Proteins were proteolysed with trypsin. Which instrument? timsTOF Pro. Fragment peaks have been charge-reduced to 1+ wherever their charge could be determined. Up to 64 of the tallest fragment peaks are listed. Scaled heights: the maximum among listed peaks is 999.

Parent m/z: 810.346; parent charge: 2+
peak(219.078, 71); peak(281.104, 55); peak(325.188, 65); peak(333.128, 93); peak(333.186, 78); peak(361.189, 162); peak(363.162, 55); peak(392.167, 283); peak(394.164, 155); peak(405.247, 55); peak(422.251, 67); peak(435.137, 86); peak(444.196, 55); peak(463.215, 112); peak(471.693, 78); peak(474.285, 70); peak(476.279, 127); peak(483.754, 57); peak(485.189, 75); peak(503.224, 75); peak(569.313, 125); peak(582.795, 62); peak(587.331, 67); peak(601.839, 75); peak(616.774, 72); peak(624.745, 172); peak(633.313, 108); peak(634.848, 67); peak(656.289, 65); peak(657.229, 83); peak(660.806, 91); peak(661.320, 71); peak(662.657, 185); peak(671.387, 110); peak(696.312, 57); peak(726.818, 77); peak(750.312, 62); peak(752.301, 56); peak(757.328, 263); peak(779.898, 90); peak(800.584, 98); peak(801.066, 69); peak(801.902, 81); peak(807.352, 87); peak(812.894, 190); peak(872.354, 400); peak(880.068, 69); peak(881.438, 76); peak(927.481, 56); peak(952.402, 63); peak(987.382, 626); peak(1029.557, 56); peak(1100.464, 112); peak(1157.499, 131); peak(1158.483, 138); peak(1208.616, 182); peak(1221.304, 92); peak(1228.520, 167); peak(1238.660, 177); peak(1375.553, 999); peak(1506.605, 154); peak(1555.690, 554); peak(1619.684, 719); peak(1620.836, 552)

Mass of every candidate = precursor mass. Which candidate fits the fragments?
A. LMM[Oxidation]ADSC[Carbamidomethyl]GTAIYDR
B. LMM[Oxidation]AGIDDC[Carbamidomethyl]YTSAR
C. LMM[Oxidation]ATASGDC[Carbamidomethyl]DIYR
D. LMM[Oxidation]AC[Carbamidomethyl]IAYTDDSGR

Chosen: B (LMM[Oxidation]AGIDDC[Carbamidomethyl]YTSAR).

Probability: 0.90
Close rivals: LM[Oxidation]MAGIDDC[Carbamidomethyl]YTSAR, probability 0.05
Annotated peaks (first sequence):
mz,ion
333.186,y3
392.167,b3
485.189,y8-H2O^2
569.313,b6-CH4SO
633.313,b6
757.328,y6
872.354,y7
987.382,y8
1100.464,y9
1157.499,y10
1228.520,y11
1375.553,y12
1506.605,y13
1619.684,parent